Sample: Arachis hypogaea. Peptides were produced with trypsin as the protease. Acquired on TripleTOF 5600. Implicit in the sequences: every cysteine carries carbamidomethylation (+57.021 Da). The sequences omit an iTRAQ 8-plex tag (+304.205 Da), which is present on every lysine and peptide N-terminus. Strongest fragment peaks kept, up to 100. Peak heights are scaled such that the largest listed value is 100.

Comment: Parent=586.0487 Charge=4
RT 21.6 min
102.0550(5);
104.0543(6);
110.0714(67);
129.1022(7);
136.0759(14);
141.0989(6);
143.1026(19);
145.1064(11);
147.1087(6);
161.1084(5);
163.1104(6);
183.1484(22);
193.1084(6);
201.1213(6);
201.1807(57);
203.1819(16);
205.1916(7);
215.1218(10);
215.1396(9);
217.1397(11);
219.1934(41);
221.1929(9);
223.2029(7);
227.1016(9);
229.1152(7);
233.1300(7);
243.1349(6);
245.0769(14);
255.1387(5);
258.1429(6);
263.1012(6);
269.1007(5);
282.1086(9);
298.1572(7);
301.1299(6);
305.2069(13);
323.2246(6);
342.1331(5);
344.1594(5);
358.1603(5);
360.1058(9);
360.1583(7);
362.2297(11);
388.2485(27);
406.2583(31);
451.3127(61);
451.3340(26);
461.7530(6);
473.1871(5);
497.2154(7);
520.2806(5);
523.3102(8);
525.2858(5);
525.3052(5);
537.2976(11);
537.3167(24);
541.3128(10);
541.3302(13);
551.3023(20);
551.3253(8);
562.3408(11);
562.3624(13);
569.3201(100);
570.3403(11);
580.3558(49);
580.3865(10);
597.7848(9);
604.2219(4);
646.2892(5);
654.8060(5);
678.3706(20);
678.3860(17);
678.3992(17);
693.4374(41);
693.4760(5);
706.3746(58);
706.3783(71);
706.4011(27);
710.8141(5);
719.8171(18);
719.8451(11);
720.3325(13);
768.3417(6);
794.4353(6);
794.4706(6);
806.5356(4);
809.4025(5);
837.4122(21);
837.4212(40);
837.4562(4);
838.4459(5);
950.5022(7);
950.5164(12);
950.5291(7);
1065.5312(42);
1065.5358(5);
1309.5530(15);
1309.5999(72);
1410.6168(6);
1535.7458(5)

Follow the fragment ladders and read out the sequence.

At charge 4+, a precursor m/z of 586.0487 gives a neutral mass of 2340.166 Da.

Starting from water plus a proton (19.018), the y series reads from the C-terminus:
y1 451.3127: +432.2949 = K(+304.21)
y2 580.3558: +129.0431 = E
y3 693.4374: +113.0816 = L/I
y4 806.5356: +113.0982 = L/I
Intact peptide (MH+) less the final y ion: 1534.64 = unidentified residues

Starting from a proton (1.007), the b series reads from the N-terminus:
b1 406.2583: +405.2510 = T with the terminal +304.21
b2 569.3201: +163.0618 = Y
b3 706.3783: +137.0582 = H
b4 837.4212: +131.0429 = M
b5 950.5022: +113.0810 = L/I
b6 1065.5358: +115.0336 = D
b8 1309.5999: +244.0641 = tentatively D + E, order unknown

The complement of y 806.5356 lies 226.04 from b 1309.5999: unidentified residues

That gives TYHMLD(244.0641 Da)(226.04 Da)LLEK; these steps do not settle the rest. Leu and Ile weigh the same, so both are written L.

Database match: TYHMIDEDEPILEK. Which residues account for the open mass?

ED accounts for the 244.0641 gap (calc. 244.070).
EP accounts for the 226.04 gap (calc. 226.095).
The whole peptide comes to 2340.213 Da, against 2340.166 measured.

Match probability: 99%
Ions assigned: imm. E at 102.0550; imm. M at 104.0543; imm. H at 110.0714; imm. Y at 136.0759; int(ID-28) at 201.1213; int(LE-28) at 215.1396; int(EP) at 227.1016; int(ID) at 229.1152; int(LE) at 243.1349; int(DE) at 245.0769; int(YH) at 301.1299; int(IDE) at 358.1603; int(MID) at 360.1583; b1 at 406.2583; y1 at 451.3127; int(IDED) at 473.1871; int(HMID) at 497.2154; a2 at 541.3302; b2-18 at 551.3023; y2-18 at 562.3408; b2 at 569.3201; y2 at 580.3558; b7^2 at 597.7848; b8-18^2 at 646.2892; a3 at 678.3860; y3 at 693.4374; b3 at 706.3783; b9-18^2 at 710.8141; b9^2 at 719.8171; b10^2 at 768.3417; y4 at 806.5356; y11-18^2 at 809.4025; b4 at 837.4212; b5 at 950.5022; b6 at 1065.5358; b8 at 1309.5999